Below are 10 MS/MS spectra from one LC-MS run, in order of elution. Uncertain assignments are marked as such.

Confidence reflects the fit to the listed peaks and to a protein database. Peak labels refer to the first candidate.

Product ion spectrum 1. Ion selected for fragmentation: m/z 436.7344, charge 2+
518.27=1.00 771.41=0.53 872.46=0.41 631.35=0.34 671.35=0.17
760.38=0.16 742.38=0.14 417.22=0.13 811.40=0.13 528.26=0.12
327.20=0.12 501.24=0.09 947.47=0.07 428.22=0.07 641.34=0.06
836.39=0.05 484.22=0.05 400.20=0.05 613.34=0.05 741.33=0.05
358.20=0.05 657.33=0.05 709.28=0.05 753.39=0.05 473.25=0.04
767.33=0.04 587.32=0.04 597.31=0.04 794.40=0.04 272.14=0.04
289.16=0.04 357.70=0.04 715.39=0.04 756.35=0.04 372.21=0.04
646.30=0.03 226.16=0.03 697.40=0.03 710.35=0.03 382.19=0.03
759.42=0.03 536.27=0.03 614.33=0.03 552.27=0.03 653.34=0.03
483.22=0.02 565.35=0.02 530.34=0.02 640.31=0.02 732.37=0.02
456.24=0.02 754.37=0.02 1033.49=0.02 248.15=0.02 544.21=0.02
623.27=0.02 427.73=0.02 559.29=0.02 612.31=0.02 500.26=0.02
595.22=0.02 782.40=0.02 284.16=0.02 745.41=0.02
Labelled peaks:
- y2-NH3, 272.14
- y2, 289.16
- y6²⁺, 357.70
- y3-NH3, 400.20
- y3, 417.22
- precursor-H2O²⁺, 427.73
- precursor-NH3²⁺, 428.22
- b5, 456.24
- y4-H2O, 500.26
- y4-NH3, 501.24
- y4, 518.27
- y5-H2O, 613.34
- y5-NH3, 614.33
- y5, 631.35
- y7, 771.41
- precursor, 872.46
Likeliest peptide: TGT[-18.0106]LTQNR
Match confidence: probable
Competing matches: none close

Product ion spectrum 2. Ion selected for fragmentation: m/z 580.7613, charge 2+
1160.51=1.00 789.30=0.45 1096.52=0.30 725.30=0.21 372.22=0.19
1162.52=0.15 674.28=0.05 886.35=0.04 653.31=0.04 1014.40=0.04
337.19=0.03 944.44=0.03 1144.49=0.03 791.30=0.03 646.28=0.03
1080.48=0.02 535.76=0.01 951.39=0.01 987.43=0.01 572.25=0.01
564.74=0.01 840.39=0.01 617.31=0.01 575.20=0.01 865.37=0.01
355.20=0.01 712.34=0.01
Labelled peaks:
- y3-NH3, 355.20
- y3, 372.22
- precursor-NH3²⁺, 572.25
- b4, 575.20
- a5, 646.28
- b5, 674.28
- b6-CH4SO, 725.30
- b6, 789.30
- b7, 886.35
- b8, 1014.40
- precursor, 1160.51
Likeliest peptide: C[+39.9949]RM[+15.9949]QVDPQK
Match confidence: favoured
Competing matches: none close

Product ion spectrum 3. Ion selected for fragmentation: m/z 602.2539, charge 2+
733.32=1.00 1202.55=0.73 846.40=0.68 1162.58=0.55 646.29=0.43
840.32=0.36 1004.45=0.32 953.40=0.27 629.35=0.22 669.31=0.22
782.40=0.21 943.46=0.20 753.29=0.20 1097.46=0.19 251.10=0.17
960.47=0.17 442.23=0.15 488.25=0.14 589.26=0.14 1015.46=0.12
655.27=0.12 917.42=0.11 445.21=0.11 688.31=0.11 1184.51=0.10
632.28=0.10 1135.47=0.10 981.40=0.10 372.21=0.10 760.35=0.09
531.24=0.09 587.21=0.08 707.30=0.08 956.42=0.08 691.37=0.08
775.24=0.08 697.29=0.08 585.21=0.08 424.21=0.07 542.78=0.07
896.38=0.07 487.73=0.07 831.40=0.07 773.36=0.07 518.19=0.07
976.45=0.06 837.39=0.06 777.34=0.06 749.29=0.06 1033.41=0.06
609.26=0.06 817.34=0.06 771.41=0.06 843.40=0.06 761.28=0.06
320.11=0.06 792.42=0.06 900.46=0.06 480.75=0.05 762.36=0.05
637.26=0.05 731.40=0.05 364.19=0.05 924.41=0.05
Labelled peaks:
- b2, 251.10
- b3, 364.19
- b6-H2O, 637.26
- b6, 655.27
- y6, 753.29
- y7, 840.32
- y8, 953.40
Likeliest peptide: SYLSGM[+15.9949]P[+15.9949]EC[+57.0215]K
Match confidence: uncertain
Competing matches: none close

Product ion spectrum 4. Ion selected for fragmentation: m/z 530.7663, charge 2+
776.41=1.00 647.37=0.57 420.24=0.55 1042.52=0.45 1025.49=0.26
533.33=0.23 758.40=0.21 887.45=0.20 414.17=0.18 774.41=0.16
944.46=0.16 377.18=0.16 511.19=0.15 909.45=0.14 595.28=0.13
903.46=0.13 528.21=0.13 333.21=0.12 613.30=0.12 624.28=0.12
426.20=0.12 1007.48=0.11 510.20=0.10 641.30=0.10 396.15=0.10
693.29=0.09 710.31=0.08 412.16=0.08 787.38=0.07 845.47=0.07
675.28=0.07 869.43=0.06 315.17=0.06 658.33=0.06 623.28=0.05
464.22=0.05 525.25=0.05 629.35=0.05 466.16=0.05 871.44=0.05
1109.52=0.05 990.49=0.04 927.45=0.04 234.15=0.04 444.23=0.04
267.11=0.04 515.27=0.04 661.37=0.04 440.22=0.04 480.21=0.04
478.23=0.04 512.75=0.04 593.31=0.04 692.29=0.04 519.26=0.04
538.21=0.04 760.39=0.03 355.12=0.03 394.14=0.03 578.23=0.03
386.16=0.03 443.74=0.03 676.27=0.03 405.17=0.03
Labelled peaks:
- y2, 234.15
- b3-H2O, 267.11
- NIS internal, 315.17
- y3, 333.21
- b4-H2O, 396.15
- b4, 414.17
- y4, 420.24
- y8-H2O²⁺, 443.74
- y8-NH3²⁺, 444.23
- b5-H2O, 510.20
- b5, 528.21
- y5, 533.33
- a6, 613.30
- b6-H2O, 623.28
- b6, 641.30
- y6, 647.37
- b7-H2O, 710.31
- y7-H2O, 758.40
- y7, 776.41
- y8-NH3, 887.45
- y9-NH3, 944.46
Likeliest peptide: [+27.9949]-AGQENISVSK
Match confidence: probable
Competing matches: none close

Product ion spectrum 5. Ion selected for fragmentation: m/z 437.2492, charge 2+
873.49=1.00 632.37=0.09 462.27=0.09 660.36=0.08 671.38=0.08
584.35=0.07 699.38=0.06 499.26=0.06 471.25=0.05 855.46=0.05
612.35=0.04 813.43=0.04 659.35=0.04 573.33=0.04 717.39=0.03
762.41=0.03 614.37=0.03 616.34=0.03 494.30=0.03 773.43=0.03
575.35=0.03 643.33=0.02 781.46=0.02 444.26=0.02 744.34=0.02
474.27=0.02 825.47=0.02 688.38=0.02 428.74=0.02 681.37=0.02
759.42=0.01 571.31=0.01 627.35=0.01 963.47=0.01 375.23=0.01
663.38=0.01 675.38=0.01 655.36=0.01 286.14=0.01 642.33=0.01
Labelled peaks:
- y3, 375.23
- precursor-NH3²⁺, 428.74
- y4-H2O, 444.26
- y4, 462.27
- b5, 499.26
- y5, 575.35
- a6, 584.35
- b6, 612.35
- y6-H2O, 614.37
- y6, 632.37
- b7-H2O, 681.37
- b7, 699.38
- precursor, 873.49
Likeliest peptide: [+27.9949]-GRGLSLSR
Match confidence: favoured
Competing matches: none close

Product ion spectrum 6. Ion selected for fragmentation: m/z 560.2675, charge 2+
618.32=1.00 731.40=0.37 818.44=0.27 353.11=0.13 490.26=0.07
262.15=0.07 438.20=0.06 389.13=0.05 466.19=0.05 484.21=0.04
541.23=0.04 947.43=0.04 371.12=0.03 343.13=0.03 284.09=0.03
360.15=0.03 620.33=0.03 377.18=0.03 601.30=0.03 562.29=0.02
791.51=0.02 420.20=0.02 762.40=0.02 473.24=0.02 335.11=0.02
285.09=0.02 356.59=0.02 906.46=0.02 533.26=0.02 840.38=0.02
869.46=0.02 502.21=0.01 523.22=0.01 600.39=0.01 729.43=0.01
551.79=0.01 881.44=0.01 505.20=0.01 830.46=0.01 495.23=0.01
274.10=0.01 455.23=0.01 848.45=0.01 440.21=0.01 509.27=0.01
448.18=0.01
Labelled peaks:
- y2, 262.15
- a3, 274.10
- b3-H2O, 284.09
- y3-NH3, 360.15
- b4-H2O, 371.12
- y3, 377.18
- b4, 389.13
- y4-NH3, 473.24
- b5-H2O, 484.21
- y4, 490.26
- b5, 502.21
- b6-H2O, 541.23
- y6-NH3, 601.30
- y6, 618.32
- y7, 731.40
- y8, 818.44
- b9-H2O, 840.38
Likeliest peptide: [+27.9949]-EGSSIGAIDSR
Match confidence: favoured
Competing matches: EGS[+27.9949]SIGAIDSR - outside chance
Localization is not certain.

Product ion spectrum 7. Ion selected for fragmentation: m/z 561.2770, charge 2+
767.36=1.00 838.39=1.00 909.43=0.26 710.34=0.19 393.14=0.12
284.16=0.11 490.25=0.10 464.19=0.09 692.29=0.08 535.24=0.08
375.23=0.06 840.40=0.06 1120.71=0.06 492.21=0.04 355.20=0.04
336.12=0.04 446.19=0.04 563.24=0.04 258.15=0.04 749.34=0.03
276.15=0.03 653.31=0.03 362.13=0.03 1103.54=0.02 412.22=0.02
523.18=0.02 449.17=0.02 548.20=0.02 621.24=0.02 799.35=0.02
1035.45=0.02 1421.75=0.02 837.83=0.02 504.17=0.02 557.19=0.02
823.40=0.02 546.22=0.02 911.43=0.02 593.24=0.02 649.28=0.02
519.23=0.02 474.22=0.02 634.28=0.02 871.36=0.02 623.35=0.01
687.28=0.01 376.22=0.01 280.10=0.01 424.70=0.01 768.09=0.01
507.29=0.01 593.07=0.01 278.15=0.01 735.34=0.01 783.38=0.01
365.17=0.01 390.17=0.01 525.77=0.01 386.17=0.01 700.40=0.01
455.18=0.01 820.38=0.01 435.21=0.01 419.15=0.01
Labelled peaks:
- y2-H2O, 258.15
- y2, 276.15
- b3, 284.16
- b4, 355.20
- GGYD internal, 393.14
- b5, 412.22
- y4, 490.25
- y5, 653.31
- y6, 710.34
- y7-H2O, 749.34
- y7, 767.36
- y8-H2O, 820.38
- y8, 838.39
- y9, 909.43
Likeliest peptide: [+27.9949]-ALAAGGYDVEK
Match confidence: probable
Competing matches: none close

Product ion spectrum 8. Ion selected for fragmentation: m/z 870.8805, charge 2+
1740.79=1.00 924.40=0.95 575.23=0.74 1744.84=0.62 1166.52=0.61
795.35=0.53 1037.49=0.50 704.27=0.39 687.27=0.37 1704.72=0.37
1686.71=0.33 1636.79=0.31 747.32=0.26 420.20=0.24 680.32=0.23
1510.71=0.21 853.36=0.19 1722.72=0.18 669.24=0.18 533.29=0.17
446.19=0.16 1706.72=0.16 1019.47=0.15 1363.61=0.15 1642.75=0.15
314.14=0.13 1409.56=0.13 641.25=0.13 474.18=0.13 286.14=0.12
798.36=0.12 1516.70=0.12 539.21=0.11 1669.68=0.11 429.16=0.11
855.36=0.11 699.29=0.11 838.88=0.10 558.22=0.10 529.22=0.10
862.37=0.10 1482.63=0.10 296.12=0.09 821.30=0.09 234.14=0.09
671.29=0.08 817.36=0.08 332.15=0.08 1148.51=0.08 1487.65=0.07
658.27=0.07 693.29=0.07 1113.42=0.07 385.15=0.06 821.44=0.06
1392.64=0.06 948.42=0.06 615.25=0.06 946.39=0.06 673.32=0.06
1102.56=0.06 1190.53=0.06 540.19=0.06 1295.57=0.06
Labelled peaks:
- b3-H2O, 314.14
- b3, 332.15
- y4, 420.20
- b4-NH3, 429.16
- b4, 446.19
- y5, 533.29
- b5, 575.23
- y6, 680.32
- b6, 704.27
- y13-NH3²⁺, 747.32
- y7, 795.35
- b7, 817.36
- precursor-NH3²⁺, 862.37
- y8, 924.40
- b8, 946.39
- y9-H2O, 1019.47
- y9, 1037.49
- y10-H2O, 1148.51
- y10, 1166.52
- y11, 1295.57
Likeliest peptide: [+27.9949]-TTTNEELEDM[+15.9949]LESGK
Match confidence: probable
Competing matches: none close

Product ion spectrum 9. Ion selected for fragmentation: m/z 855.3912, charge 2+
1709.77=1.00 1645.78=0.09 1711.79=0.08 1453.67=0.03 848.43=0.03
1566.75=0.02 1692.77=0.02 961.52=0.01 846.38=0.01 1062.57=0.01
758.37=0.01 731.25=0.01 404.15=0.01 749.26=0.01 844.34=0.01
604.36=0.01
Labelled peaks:
- b3, 404.15
- y5, 604.36
- b6-H2O, 731.25
- b6, 749.26
- b7-H2O, 844.34
- precursor-H2O²⁺, 846.38
- y7, 848.43
- y8, 961.52
- y9, 1062.57
- y12, 1453.67
- y13, 1566.75
- precursor, 1709.77
Likeliest peptide: [+27.9949]-DIM[+15.9949]EDTIEDKLDTK
Match confidence: uncertain
Competing matches: none close

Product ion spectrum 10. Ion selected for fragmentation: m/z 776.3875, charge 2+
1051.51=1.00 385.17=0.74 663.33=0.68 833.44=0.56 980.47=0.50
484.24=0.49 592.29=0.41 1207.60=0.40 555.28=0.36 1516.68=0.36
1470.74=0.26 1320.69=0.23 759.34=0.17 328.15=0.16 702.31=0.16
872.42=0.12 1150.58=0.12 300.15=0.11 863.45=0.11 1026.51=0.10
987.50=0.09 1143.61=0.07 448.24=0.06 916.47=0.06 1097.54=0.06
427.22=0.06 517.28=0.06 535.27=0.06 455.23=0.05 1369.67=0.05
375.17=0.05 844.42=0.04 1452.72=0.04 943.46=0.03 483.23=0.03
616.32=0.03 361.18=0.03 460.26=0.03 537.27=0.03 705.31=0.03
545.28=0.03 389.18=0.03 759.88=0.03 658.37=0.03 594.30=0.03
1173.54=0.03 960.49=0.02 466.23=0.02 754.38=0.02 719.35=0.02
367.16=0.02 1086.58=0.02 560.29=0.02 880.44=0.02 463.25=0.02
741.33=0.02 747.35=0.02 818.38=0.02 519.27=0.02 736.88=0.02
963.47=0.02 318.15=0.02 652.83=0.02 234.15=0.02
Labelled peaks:
- y2, 234.15
- b3, 300.15
- y4, 448.24
- y5, 535.27
- y6, 592.29
- y9, 863.45
Likeliest peptide: ADIGIAM[+15.9949]GITGSDVSK with an M+1 precursor
Match confidence: uncertain
Competing matches: none close

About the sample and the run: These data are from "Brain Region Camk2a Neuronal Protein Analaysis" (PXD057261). Taxonomy: Mus musculus. Experimental condition: extract: BONCAT-labelled protein enrichment (DBCO beads). Proteins were cut into peptides with trypsin. Instrument of acquisition: timsTOF Pro.